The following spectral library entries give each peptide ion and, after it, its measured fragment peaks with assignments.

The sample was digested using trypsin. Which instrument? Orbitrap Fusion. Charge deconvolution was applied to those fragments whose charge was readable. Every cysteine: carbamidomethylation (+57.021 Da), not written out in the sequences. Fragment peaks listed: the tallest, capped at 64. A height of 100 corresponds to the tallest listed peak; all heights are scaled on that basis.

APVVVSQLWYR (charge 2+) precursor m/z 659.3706
```
110.071/19
120.081/48
129.102/33
136.076/31 = Imm-Y
141.102/56 = a2
159.091/15 = Imm-W
169.097/77 = b2
169.133/36 = int. PV-28
173.129/11
175.119/28 = y1
178.053/11
197.128/33 = int. PV
201.123/7
210.025/35
216.099/9 = int. SQ
221.637/13
268.166/53 = b3
272.163/10
296.197/20 = int. PVV
306.145/14
338.182/7 = y2
339.239/14 = a4
366.176/7
367.234/26 = b4
392.156/6
524.263/8 = y3
685.389/19
739.687/7
765.400/10 = y5
852.439/71 = y6
951.501/80 = y7
1050.573/100 = y8
1149.631/45 = y9
1164.692/6
```
Chance of being right: 99%